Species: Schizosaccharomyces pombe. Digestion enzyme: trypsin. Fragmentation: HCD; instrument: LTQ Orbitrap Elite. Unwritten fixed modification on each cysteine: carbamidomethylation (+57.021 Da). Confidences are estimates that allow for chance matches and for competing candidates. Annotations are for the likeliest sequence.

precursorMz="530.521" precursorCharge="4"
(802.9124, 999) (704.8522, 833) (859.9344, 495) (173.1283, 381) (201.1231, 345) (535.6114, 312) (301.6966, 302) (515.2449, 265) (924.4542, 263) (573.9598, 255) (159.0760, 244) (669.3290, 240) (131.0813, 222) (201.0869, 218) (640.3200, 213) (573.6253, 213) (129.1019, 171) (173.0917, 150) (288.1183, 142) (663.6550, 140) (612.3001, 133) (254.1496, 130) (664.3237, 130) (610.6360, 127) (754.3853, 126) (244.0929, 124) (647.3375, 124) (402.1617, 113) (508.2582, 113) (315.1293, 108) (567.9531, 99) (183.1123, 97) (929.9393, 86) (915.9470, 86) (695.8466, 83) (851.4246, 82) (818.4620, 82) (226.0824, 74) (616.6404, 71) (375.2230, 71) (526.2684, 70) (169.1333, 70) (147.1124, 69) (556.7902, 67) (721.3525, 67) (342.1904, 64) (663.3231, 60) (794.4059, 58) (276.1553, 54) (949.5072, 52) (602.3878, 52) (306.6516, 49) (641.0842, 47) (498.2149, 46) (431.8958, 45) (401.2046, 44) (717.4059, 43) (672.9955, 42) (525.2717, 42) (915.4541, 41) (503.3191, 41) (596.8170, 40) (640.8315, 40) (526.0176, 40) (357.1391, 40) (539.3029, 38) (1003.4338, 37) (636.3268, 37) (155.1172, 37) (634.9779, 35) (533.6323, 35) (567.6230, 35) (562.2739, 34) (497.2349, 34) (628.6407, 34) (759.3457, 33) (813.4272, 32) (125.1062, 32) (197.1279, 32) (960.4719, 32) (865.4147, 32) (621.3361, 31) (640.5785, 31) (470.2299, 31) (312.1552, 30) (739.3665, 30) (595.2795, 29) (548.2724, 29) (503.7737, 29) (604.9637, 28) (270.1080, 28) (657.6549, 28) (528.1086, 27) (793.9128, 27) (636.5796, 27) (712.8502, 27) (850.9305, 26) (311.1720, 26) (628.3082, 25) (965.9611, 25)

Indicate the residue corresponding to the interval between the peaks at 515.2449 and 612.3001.
gap=97.0552; residue=proline (P); residue mass=97.0528

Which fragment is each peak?
147.1124 [y1 +K]; 276.1553 [y2 +E]; 375.2230 [y3 +V]; 503.3191 [y4 +K]; 602.3878 [y5 +V]; 301.6966 [y5(2+)]; 717.4059 [y6 +D]; 818.4620 [y7 +T]; 949.5072 [y8 +M]; 539.3029 [y9(2+) +K]; 596.8170 [y10(2+) +D]; 647.3375 [y11(2+) +T]; 431.8958 [y11(3+)]; 704.8522 [y12(2+) +D]; 754.3853 [y13(2+) +V]; 802.9124 [y14(2+) +P]; 535.6114 [y14(3+)]; 859.9344 [y15(2+) +N]; 573.6253 [y15(3+)]; 924.4542 [y16(2+) +E]; 616.6404 [y16(3+)]; 640.3200 [y17(3+) +A]; 669.3290 [y18(3+) +S]; 201.1231 [b2 +LS]; 401.2046 [b4 +AE]; 515.2449 [b5 +N]; 612.3001 [b6 +P]; 759.3457 [b14(2+)]; 129.1019 [y1-H2O]; 695.8466 [y12-H2O(2+)]; 793.9128 [y14-H2O(2+)]; 794.4059 [y14-NH3(2+)]; 850.9305 [y15-H2O(2+)]; 851.4246 [y15-NH3(2+)]; 915.4541 [y16-H2O(2+)]; 915.9470 [y16-NH3(2+)]; 183.1123 [b2-H2O]; 254.1496 [b3-H2O]; 497.2349 [b5-H2O]; 498.2149 [b5-NH3]; 173.1283 [a2]; 526.0176 [parent-H2O(4+)]; 526.2684 [parent-NH3(4+)]; 131.0813 [SA-CO internal]; 159.0760 [SA internal]; 169.1333 [PV-CO internal]; 173.0917 [AE-CO internal]; 197.1279 [PV internal]; 201.0869 [AE internal]; 226.0824 [EN-H2O internal]; 244.0929 [EN internal]; 270.1080 [SAE-H2O internal]; 288.1183 [SAE internal]; 311.1720 [NPV internal]; 312.1552 [PVD internal]; 315.1293 [AEN internal]; 402.1617 [SAEN internal]; 573.9598 [y15(3+)+i]

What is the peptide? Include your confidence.
LSAENPVDTDKMTDVKVEK, probability 99%